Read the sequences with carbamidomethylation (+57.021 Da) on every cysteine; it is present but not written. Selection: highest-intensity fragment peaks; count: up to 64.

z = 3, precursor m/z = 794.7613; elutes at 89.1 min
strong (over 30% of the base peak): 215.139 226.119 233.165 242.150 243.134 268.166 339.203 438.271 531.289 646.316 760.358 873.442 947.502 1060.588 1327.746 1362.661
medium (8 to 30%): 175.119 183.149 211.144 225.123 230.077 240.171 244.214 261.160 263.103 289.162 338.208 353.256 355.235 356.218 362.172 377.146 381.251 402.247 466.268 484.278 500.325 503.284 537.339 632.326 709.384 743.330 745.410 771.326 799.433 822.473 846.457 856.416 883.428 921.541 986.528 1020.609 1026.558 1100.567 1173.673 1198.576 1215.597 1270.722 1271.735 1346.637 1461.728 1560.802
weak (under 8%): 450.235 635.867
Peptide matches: {"EIIQPQIVVFDNLLNDEINR": "very strong, 99%"}
Modifications: none
Error: +1.3 ppm
Protein match: Uncharacterized protein (EHI_152070, C4LSP6)
Taxon: Entamoeba histolytica
Precursor neutral mass: 2381.262 Da
Order not shown by the fragments: E1-I2, P5-Q6
Assignments: 175.119 y1, 289.162 y2, 402.247 y3, 531.289 y4, 646.316 y5, 760.358 y6, 873.442 y7, 986.528 y8, 1100.567 y9, 1215.597 y10, 1362.661 y11, 1461.728 y12, 1560.802 y13, 243.134 b2, 356.218 b3, 484.278 b4, 709.384 b6, 822.473 b7, 921.541 b8, 1020.609 b9, 743.330 y6-NH3, 856.416 y7-NH3, 1198.576 y10-NH3, 225.123 b2-H2O, 338.208 b3-H2O, 466.268 b4-H2O, 215.139 a2, 226.119 int. QP, 230.077 int. DN, 242.150 int. IQ, 263.103 int. FD, 339.203 int. IQP, 355.235 int. IIQ, 362.172 int. VFD, 377.146 int. FDN, 438.271 int. PQIV, 537.339 int. PQIVV
Probable second peptide in the scan: FLGPIITTLENLEK (2+), giving 261.160 b2, 503.284 y4, 632.326 y5, 745.410 y6, 846.457 y7, 947.502 y8, 1060.588 y9, 1173.673 y10, 1270.722 y11, 1327.746 y12

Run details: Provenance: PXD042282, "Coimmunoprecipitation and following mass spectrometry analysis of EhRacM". The sample comes from Entamoeba histolytica HM-1:IMSS. The sample: strain: HM-1:IMSS; material: trophozoites; genotype: HA-EhRacM overexpression; treatment: DSP crosslinking; medium: BIS medium; extract: anti-HA co-immunoprecipitation eluate. Cleaved with trypsin. These spectra were measured on Orbitrap Fusion Lumos.